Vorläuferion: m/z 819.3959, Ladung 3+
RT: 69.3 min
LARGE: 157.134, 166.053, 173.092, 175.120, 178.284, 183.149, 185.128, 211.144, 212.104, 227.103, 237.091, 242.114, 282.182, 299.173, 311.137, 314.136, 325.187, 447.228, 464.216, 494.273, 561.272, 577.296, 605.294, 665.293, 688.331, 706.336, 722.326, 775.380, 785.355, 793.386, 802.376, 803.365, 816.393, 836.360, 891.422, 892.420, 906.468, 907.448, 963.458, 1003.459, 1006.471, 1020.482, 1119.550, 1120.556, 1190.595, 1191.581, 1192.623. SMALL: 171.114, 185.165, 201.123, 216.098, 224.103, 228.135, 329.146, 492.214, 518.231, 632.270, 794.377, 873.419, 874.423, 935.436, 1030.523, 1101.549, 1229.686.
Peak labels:
166.05,y1
237.09,y2
447.23,y4
561.27,y5
185.13,b2
299.17,b3
816.39,b8
963.46,b9
1020.48,b10
1119.55,b11
1190.60,b12
173.09,y2-64
1003.46,b10-17
1101.55,b11-18
157.13,a2
224.10,internal-PGS-18
228.14,internal-GVA
242.11,internal-PGS
282.18,internal-PIA
314.14,internal-PES
325.19,internal-INP
329.15,internal-PGSS
605.29,internal-PGSSYL
665.29,internal-PESGFF
First choice: AINPESGFFGVAPGSSYLTNPIAM(+15.99) (very likely, 90%)
Theoretical neutral mass: 2455.1730 Da | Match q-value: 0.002 | Measured neutral mass: 2455.166 Da | Specificity: one end was not made by the enzyme | Residues whose order the peaks leave open: A1-I2, P4-F8, P13-T19, P21-I22

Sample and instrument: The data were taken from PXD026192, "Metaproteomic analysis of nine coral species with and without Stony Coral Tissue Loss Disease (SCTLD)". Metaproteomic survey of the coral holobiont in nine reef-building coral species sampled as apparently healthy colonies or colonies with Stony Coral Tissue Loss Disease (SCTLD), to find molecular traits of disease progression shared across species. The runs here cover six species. Conditions of this sample: organism: Pseudodiploria clivosa; material: coral nubbin (tissue with skeleton). Proteins were digested with trypsin. Tandem mass spectra were obtained on Orbitrap Fusion Lumos.